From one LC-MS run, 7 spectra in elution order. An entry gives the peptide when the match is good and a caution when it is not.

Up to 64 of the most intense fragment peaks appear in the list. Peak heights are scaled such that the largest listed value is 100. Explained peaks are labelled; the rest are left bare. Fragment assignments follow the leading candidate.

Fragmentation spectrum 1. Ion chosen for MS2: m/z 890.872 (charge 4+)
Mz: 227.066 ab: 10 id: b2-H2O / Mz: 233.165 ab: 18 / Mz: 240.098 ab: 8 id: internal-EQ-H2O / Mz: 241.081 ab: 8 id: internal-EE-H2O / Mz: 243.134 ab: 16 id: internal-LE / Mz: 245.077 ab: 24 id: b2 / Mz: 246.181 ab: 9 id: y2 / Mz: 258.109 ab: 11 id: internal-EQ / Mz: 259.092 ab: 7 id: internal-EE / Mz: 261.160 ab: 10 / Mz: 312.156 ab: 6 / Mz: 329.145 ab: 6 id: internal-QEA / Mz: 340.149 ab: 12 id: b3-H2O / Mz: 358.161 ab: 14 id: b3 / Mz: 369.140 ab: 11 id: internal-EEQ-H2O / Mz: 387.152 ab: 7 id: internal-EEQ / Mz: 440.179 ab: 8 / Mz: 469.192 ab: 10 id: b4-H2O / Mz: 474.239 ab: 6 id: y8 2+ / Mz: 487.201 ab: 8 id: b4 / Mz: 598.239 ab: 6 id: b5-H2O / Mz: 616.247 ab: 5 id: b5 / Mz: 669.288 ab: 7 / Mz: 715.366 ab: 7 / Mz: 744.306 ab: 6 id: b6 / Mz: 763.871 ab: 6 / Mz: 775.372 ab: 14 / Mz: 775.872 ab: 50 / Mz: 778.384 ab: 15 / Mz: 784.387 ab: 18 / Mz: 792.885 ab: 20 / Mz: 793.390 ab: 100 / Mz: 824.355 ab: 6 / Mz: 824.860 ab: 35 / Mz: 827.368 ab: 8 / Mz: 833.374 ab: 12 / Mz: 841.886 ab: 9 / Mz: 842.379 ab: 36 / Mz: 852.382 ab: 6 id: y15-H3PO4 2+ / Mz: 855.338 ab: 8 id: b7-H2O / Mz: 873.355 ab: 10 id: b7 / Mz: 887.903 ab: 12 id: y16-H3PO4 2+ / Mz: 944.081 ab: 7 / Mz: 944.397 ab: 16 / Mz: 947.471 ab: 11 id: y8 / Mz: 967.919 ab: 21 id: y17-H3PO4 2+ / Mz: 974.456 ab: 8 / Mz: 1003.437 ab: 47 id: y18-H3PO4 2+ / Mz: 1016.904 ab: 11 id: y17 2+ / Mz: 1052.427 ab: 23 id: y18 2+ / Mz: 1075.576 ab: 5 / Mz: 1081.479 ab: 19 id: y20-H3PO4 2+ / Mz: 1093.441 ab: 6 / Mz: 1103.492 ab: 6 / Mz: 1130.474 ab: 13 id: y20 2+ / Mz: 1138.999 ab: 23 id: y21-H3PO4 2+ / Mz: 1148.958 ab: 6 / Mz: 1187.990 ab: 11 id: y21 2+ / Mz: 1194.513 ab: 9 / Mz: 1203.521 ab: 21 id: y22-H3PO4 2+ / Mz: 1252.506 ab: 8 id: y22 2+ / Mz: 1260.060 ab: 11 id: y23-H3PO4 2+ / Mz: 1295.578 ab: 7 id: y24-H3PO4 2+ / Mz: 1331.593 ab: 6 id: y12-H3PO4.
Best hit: EDLEEQEALEDGVAC[Carbamidomethyl]ADEKAES[Phospho]DGEEKEEVK
Posterior probability: 0.99
Intensity explained: 50%
Protein's organism: Homo sapiens
Observed mass: 3559.459 Da

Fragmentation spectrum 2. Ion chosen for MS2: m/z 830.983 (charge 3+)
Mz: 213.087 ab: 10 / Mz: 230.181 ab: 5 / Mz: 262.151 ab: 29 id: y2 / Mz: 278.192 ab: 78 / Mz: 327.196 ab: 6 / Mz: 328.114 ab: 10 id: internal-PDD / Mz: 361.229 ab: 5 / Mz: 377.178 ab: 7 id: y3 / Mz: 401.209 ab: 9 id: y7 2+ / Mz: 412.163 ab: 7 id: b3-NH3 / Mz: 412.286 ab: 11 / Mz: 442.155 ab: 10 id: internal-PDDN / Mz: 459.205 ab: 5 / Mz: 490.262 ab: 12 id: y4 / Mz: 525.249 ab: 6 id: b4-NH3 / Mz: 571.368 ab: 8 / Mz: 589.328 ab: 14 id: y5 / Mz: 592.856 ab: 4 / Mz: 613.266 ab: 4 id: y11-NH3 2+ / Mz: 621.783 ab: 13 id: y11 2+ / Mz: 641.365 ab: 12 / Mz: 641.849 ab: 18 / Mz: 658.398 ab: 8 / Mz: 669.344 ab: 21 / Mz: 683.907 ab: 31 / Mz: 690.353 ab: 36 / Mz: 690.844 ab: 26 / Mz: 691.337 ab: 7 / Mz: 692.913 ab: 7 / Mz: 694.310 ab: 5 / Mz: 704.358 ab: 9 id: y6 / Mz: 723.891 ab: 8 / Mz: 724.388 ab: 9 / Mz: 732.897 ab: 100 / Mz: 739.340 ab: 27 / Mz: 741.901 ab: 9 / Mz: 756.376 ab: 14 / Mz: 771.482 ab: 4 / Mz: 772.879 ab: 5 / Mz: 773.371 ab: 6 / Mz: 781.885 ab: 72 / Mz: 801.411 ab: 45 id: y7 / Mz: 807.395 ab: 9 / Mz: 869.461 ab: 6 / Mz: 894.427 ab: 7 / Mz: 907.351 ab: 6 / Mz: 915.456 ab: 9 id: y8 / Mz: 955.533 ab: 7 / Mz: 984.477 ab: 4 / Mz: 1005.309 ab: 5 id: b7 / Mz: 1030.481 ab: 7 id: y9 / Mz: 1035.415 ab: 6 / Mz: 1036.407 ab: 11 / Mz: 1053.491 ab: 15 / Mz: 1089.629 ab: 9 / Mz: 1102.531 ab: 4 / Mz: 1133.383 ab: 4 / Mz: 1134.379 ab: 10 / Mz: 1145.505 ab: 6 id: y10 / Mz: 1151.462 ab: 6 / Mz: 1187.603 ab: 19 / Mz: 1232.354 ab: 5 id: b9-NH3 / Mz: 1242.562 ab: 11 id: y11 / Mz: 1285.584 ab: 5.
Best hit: QHYLS[Phospho]S[Phospho]EDEPDDNPDVLDSR
Posterior probability: 0.85
Next best: QHY[Phospho]LS[Phospho]SEDEPDDNPDVLDSR [0.10]
These differ only in where the modification sits.
Intensity explained: 24%
Protein's organism: Homo sapiens
Observed mass: 2489.927 Da

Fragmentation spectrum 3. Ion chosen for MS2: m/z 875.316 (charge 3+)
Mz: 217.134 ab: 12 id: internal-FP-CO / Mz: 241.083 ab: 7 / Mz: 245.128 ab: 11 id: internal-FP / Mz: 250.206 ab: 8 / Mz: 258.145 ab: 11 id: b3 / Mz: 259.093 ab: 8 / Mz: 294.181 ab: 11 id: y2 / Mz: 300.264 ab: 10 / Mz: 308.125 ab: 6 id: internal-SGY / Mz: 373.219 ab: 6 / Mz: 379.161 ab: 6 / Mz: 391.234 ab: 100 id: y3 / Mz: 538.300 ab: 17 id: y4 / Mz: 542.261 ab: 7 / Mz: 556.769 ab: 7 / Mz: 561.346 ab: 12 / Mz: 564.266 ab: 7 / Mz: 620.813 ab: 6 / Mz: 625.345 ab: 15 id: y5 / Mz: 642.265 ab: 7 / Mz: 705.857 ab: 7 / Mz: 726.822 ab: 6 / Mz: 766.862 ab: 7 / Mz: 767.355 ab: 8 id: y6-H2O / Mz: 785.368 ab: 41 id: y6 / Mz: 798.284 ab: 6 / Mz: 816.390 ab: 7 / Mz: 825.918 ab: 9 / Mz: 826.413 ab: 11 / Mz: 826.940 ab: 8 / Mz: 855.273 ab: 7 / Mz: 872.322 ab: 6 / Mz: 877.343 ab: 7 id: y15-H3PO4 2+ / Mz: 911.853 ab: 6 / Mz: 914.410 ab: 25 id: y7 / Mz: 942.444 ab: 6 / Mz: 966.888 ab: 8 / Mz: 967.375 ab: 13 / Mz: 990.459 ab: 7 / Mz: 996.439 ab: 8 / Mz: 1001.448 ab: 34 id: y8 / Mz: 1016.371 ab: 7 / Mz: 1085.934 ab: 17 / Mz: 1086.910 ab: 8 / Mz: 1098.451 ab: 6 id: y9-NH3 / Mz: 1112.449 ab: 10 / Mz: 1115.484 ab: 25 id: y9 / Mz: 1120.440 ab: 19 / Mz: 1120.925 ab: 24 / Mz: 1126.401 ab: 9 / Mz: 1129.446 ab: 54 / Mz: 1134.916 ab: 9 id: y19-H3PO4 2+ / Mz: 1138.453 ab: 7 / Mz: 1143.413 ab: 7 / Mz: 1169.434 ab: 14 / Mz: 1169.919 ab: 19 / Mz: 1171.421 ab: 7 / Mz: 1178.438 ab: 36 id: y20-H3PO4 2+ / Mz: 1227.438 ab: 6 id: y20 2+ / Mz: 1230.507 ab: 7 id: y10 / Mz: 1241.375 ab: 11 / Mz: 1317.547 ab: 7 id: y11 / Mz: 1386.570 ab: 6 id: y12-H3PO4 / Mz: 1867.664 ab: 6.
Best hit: AVSGYQS[Phospho]HDDS[Phospho]SDNSEC[Carbamidomethyl]SFPFK
Posterior probability: 0.60
Next best: AVSGY[Phospho]QSHDDS[Phospho]SDNSEC[Carbamidomethyl]SFPFK [0.20]; AVSGYQS[Phospho]HDDSS[Phospho]DNSEC[Carbamidomethyl]SFPFK [0.05]
These differ only in where the modification sits.
Protein's organism: Homo sapiens
Observed mass: 2622.926 Da

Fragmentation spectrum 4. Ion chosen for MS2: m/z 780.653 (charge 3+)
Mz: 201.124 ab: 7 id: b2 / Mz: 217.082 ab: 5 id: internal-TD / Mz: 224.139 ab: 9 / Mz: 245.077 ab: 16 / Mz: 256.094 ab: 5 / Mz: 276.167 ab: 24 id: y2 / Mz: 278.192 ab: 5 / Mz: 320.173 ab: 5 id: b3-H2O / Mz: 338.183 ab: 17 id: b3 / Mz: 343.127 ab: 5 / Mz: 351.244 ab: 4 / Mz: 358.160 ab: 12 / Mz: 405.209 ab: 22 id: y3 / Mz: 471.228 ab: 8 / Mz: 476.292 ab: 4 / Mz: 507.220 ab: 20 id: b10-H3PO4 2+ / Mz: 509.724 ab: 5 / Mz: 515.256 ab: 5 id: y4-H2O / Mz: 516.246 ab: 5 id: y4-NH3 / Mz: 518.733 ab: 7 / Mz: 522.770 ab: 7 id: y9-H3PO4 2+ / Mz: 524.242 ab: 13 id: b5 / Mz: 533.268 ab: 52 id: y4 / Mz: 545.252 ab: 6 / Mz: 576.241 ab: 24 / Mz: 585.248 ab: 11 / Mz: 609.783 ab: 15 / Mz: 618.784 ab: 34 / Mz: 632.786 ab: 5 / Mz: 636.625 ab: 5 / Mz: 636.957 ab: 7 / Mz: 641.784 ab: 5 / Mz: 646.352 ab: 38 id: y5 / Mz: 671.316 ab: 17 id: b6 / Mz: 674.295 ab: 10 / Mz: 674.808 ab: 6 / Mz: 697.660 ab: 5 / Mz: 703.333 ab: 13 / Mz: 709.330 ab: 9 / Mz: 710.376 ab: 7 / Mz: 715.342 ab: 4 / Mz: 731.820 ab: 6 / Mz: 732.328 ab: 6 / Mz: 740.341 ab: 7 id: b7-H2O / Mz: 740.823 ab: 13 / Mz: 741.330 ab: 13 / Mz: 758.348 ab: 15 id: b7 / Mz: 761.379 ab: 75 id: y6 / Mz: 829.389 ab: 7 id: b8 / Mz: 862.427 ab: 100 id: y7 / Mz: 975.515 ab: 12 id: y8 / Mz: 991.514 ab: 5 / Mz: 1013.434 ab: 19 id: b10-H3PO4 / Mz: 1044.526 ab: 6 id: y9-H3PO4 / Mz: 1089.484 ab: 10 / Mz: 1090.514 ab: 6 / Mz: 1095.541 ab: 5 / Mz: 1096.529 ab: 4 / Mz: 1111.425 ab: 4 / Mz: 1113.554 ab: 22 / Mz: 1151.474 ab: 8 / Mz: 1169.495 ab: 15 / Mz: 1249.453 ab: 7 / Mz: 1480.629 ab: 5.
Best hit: SLHGEFSAS[Phospho]DSS[Phospho]LTDIQETR
Posterior probability: 0.80
Next best: SLHGEFSASDS[Phospho]S[Phospho]LTDIQETR [0.10]; SLHGEFSAS[Phospho]DS[Phospho]SLTDIQETR [0.05]
These differ only in where the modification sits.
Protein's organism: Homo sapiens
Observed mass: 2338.937 Da

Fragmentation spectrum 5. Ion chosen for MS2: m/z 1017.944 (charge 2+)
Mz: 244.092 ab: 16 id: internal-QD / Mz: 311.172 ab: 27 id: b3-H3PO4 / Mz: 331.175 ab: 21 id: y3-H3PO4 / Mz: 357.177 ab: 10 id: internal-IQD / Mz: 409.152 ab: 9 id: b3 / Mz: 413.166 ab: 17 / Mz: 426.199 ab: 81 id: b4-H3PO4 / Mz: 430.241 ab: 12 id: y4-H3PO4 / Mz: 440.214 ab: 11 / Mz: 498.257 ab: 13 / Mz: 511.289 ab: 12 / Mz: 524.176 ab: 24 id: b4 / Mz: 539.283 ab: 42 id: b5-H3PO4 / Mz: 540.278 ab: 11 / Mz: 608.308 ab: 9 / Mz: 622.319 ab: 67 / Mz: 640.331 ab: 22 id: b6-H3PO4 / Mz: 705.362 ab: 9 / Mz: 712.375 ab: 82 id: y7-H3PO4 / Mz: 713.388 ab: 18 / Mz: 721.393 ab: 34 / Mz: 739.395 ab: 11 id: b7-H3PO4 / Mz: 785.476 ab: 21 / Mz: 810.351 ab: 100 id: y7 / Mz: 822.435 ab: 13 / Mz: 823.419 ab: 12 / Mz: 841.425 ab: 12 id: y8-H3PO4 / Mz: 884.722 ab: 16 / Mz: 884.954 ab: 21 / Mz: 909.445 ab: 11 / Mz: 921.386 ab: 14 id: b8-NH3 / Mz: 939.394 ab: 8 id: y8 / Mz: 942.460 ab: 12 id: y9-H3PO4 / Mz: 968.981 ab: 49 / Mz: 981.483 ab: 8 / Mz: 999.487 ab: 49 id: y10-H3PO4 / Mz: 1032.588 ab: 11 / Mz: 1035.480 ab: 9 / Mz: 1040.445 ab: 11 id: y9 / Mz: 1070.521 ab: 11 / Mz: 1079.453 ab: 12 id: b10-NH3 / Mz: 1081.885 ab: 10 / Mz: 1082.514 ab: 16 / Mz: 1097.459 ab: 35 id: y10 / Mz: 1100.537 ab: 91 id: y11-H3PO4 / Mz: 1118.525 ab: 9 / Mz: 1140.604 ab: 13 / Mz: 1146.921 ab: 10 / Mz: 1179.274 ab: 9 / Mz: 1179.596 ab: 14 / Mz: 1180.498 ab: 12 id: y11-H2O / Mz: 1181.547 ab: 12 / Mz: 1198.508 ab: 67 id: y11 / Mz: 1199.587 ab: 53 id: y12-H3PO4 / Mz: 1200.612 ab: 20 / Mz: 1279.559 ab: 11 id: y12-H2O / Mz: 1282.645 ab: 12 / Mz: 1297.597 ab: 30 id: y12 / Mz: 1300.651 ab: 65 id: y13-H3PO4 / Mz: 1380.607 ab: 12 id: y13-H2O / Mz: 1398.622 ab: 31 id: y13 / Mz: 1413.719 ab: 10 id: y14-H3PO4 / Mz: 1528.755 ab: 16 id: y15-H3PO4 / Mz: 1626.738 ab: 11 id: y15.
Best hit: S[Phospho]IQDLTVTGTEPGQVSS[Phospho]R
Posterior probability: 0.55
Next best: S[Phospho]IQDLTVTGTEPGQVS[Phospho]SR [0.40]
These differ only in where the modification sits.
Protein's organism: Homo sapiens
Observed mass: 2033.873 Da

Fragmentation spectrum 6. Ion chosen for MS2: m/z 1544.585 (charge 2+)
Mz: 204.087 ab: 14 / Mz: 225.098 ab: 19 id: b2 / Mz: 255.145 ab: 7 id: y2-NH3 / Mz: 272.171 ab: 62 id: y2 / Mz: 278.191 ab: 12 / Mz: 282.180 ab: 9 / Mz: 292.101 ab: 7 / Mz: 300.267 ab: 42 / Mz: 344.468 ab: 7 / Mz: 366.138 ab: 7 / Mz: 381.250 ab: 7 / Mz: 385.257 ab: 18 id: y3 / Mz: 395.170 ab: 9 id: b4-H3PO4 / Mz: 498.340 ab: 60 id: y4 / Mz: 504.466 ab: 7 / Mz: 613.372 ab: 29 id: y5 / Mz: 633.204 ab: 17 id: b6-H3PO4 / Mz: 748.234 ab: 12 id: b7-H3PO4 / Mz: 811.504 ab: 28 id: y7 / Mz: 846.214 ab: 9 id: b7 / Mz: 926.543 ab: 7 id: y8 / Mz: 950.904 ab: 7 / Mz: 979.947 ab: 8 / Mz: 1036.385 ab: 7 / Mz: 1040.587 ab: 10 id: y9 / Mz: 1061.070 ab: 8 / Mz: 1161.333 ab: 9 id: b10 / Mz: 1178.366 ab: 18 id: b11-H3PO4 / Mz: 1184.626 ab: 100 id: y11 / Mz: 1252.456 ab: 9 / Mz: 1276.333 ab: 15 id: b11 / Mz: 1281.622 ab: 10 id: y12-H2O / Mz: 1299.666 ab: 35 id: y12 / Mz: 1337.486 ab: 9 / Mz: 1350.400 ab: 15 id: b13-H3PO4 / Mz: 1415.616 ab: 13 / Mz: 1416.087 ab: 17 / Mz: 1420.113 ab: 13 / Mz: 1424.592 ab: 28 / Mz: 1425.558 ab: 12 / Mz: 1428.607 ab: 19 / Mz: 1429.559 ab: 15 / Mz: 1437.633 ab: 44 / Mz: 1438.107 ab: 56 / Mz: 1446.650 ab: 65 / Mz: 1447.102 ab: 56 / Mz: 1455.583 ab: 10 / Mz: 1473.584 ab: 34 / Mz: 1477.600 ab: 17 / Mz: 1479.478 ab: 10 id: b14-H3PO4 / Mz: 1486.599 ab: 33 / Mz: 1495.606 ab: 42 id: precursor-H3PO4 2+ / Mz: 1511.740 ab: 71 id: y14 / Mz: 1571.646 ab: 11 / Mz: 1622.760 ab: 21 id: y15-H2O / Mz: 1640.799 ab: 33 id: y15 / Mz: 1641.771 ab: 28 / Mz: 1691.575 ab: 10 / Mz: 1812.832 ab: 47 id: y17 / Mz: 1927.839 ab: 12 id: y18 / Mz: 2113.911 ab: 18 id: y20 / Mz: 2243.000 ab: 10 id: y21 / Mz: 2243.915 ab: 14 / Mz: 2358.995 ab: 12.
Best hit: HSTS[Phospho]GT[Phospho]DEGEDGDEPDDGSNDVVDLLPR
Posterior probability: 0.50
Next best: HST[Phospho]SGT[Phospho]DEGEDGDEPDDGSNDVVDLLPR [0.20]; HST[Phospho]S[Phospho]GTDEGEDGDEPDDGSNDVVDLLPR [0.15]; HS[Phospho]TSGT[Phospho]DEGEDGDEPDDGSNDVVDLLPR [0.05]
These differ only in where the modification sits.
Protein's organism: Homo sapiens
Observed mass: 3087.155 Da

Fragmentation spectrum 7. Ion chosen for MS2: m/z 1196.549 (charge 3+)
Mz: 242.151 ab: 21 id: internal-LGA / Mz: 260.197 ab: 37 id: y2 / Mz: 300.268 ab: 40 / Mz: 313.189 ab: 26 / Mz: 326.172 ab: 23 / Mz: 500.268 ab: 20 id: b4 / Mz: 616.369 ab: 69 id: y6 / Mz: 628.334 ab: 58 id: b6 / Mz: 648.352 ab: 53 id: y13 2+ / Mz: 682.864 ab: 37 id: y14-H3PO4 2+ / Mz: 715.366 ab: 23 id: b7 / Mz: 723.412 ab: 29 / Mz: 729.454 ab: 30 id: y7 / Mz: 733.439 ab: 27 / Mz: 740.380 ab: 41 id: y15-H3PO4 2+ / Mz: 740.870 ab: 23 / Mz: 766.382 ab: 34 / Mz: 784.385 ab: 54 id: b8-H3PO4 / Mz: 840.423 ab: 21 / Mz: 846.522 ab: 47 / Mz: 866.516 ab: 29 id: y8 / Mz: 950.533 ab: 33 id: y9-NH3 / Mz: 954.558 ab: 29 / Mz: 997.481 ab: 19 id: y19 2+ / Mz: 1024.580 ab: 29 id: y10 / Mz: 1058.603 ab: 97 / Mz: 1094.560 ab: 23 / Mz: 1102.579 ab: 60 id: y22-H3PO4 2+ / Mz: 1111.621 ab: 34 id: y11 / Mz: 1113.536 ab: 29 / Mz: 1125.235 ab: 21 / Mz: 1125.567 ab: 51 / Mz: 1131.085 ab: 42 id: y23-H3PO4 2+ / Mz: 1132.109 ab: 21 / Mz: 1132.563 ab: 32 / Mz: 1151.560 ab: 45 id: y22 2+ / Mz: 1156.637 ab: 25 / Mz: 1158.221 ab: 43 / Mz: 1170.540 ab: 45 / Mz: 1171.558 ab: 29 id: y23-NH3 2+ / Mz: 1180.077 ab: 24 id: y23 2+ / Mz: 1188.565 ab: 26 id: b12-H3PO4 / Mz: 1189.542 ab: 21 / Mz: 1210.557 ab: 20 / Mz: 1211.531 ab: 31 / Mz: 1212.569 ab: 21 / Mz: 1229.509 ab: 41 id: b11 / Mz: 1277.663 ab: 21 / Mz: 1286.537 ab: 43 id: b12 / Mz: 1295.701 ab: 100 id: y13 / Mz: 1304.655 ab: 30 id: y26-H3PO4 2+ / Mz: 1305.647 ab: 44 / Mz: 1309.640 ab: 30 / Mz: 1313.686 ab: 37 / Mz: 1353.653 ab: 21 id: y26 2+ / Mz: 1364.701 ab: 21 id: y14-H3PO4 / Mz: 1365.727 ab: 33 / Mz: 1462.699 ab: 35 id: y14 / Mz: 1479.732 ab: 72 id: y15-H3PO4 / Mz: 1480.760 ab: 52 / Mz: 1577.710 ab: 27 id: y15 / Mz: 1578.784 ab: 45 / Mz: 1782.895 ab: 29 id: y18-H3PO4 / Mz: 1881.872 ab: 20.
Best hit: KEELGASS[Phospho]PSYGPPNLGFVDS[Phospho]PSSGTHLGGLELK
Posterior probability: 0.98
Intensity explained: 54%
Protein's organism: Homo sapiens
Observed mass: 3586.625 Da

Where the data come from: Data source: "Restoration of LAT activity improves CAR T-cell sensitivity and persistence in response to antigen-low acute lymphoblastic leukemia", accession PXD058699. Sample organism: Homo sapiens. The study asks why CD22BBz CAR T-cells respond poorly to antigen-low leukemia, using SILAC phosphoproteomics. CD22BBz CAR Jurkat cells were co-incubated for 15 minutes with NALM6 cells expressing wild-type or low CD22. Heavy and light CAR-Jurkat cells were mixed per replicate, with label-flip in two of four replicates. Sample conditions: strain: Jurkat (CD22BBz CAR clone) co-incubated with NALM6; material: cells; time: 15 min co-incubation; extract: phosphopeptides (TiO2 and Fe-NTA enrichment); fraction: high pH fraction 5. Cleaved with trypsin. Instrument: Q Exactive HF-X, HCD.